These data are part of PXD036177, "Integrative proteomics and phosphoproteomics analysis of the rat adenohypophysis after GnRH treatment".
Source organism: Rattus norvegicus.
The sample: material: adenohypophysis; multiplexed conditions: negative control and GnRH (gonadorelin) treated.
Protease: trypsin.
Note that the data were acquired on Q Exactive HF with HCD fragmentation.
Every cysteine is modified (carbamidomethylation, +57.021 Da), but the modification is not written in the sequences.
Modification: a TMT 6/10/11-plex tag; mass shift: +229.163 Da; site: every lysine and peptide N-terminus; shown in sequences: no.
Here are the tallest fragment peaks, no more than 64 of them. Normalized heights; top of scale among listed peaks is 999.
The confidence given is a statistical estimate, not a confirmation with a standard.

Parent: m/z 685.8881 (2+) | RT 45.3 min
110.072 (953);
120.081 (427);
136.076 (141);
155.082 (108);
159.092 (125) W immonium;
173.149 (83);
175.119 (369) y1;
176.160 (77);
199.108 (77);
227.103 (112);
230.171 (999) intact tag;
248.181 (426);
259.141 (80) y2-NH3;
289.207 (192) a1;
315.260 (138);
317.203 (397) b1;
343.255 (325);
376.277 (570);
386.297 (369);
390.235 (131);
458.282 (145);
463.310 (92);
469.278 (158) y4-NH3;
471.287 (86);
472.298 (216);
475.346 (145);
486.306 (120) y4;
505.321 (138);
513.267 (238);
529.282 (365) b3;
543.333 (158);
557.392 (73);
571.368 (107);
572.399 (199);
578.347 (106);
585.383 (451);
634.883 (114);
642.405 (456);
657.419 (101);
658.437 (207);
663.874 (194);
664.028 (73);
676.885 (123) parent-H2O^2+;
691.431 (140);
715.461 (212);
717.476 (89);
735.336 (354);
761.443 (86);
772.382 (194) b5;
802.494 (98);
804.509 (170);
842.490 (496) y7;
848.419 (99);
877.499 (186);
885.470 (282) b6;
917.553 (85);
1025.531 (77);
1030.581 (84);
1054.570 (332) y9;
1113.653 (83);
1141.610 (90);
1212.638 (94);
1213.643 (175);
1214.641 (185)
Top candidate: SPDGWLPLTR
Certainty: 0.99
Next best: -
Modified residues: only the fixed ones
Formula: C60[13C]4H100N15[15N]O17
Calculated monoisotopic mass: 1369.7557 Da
Mass error: +4.3 ppm
Organism: Rattus norvegicus
Residues the ladder does not order: P2-D3, G4-W5, P7-T9
Looks chimeric with: ALEVHMDPMSPLEK [z=3] - y1 (376.277); y2 (505.321); b3 (543.333); b4 (642.405); y4 (715.461); y5 (802.494); b7 (1025.531); y7 (1030.581)